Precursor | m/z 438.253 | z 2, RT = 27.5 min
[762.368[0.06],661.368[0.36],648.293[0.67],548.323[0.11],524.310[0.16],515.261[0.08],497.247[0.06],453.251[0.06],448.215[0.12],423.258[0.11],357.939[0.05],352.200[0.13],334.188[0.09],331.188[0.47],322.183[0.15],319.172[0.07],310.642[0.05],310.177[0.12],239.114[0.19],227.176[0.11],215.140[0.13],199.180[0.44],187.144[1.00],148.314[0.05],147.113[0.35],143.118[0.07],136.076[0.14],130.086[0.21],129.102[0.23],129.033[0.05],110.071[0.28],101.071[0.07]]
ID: TIHTIYK 0.99
Modified residues: none | Theoretical neutral mass: 874.4913 Da | Backbone bonds with an ion: 5 of 6 | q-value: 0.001 | Precursor neutral mass: 874.491 Da | Residues the ladder does not order: T1-I2
Peak identities:
[762.368[0.06] <?>,661.368[0.36] <y5+>,648.293[0.67] <?>,548.323[0.11] <b5-H2O+>,524.310[0.16] <y4+>,515.261[0.08] <internal HTIY>,497.247[0.06] <?>,453.251[0.06] <b4+>,448.215[0.12] <?>,423.258[0.11] <y3+>,357.939[0.05] <?>,352.200[0.13] <b3+>,334.188[0.09] <b3-H2O+>,331.188[0.47] <y5++>,322.183[0.15] <y5-H2O++>,319.172[0.07] <?>,310.642[0.05] <?>,310.177[0.12] <y2+>,239.114[0.19] <internal HT>,227.176[0.11] <?>,215.140[0.13] <b2+>,199.180[0.44] <?>,187.144[1.00] <a2+>,148.314[0.05] <?>,147.113[0.35] <y1+>,143.118[0.07] <?>,136.076[0.14] <imm Y>,130.086[0.21] <y1-NH3+>,129.102[0.23] <y1-H2O+>,129.033[0.05] <?>,110.071[0.28] <imm H>,101.071[0.07] <?>]

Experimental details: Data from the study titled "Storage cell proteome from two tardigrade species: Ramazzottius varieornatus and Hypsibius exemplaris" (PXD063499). Species listed for the study: Ramazzottius varieornatus and Hypsibius exemplaris. The digestion used trypsin. For these measurements the instrument was Orbitrap Exploris 480 and fragmentation was done by HCD.